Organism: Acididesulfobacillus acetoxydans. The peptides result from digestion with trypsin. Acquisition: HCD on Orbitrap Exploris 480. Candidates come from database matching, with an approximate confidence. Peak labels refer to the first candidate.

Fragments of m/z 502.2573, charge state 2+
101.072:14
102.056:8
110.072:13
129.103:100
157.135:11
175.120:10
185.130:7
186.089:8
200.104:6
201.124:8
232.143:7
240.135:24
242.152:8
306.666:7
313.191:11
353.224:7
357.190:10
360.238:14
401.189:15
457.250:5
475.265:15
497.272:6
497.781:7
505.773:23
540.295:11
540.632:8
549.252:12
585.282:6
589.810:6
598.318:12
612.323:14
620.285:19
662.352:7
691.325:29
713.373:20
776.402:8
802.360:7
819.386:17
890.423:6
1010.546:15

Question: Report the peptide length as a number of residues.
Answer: Number of residues: 9.

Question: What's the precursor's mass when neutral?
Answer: The calculation (m/z − 1.00728) × 2 returns 1002.500 Da.

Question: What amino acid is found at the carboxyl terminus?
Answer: Arginine [R].

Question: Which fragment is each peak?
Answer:
mz,ion
175.120,y1+
549.252,y4+
620.285,y5+
691.325,y6+
819.386,y7+
890.423,y8+
185.130,b2+
313.191,b3+
802.360,y7-NH3+
401.189,y7-H2O++
157.135,a2+
101.072,imm Q

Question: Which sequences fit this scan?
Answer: LAQAAMQDR - almost certain, 99%
Likely interfering peptide: EKLQALKGQPTVTHDGRK/4 at m/z 502.29, with y3+ 360.238, y4+ 475.265, y5+ 612.323, y6+ 713.373, y9+ 1010.546